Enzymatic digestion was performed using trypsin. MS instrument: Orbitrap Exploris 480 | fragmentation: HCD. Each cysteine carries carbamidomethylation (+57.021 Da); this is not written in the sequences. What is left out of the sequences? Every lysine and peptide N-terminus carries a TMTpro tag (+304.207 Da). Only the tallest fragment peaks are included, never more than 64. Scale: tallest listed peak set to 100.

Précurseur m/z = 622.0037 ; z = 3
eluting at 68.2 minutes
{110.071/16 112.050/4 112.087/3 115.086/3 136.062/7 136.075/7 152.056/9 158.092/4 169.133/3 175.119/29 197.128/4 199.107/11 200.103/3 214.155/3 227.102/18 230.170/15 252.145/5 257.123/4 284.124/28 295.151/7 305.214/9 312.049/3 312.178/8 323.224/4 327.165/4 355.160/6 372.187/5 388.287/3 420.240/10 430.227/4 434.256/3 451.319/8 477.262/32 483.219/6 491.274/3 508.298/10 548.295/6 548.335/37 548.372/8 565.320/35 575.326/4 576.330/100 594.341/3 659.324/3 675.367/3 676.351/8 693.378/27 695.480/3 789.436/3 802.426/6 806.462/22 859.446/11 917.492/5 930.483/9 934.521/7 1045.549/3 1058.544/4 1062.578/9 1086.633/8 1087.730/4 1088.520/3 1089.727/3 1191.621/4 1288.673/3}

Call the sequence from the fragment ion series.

Given a precursor m/z of 622.0037 and a charge of 3+, the neutral mass equals 1862.989 Da.

Here is the y series, read from the C-terminus and starting from water plus a proton (19.018):
y1 175.119: +156.101 = R
y2 312.178: +137.059 = H
y4 508.298: +196.120 = a gap that fits P + V (order open)
y5 565.320: +57.022 = G
y6 693.378: +128.058 = Q
y7 806.462: +113.084 = L/I
y8 934.521: +128.059 = Q
y? 1062.578: +128.057 = a gap that fits Q, or A + G (order open)
y? 1191.621: +129.043 = E
y? 1288.673: +97.052 = P
Going from the last y ion to the whole peptide (MH+): 575.32 = a gap that fits D + R, after taking off the terminal +304.21 (order open)

Starting from a proton (1.007), the b series reads from the N-terminus:
b1 420.240: +419.233 = D with the terminal +304.21
b2 477.262: +57.022 = G
b3 576.330: +99.068 = V
b5 802.426: +226.096 = a gap that fits E + P (order open)
b6 859.446: +57.020 = G
b7 930.483: +71.037 = A
b8 1058.544: +128.061 = Q

Sequence with mass gaps: DGVPEGAQLQG{196.120}HR. Mass does not tell L from I, so L stands for either.

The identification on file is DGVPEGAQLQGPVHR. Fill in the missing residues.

PV weighs 196.121, for the gap of 196.120.
Whole peptide: calculated 1862.992 Da, measured 1862.989.

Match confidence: 0.99
Matched peaks: 110.07 = Imm-H, 112.09 = Imm-R-NH3, 158.09 = y1-NH3, 169.13 = int. VP-CO, 175.12 = y1, 197.13 = int. VP, 199.11 = int. PE-CO, 200.10 = int. AQ, 227.10 = int. PE, 257.12 = int. GAQ, 284.12 = int. PEG, 295.15 = y2-NH3, 305.21 = whole tag, 312.18 = y2, 355.16 = int. PEGA, 420.24 = b1, 430.23 = y12+++, 477.26 = b2, 483.22 = int. PEGAQ, 491.27 = y4-NH3, 508.30 = y4, 548.30 = y5-NH3, 548.34 = a3, 565.32 = y5, 576.33 = b3, 676.35 = y6-NH3, 693.38 = y6, 789.44 = y7-NH3, 802.43 = b5, 806.46 = y7, 859.45 = b6, 917.49 = y8-NH3, 930.48 = b7, 934.52 = y8, 1045.55 = y10-NH3, 1058.54 = b8, 1062.58 = y10, 1191.62 = y11, 1288.67 = y12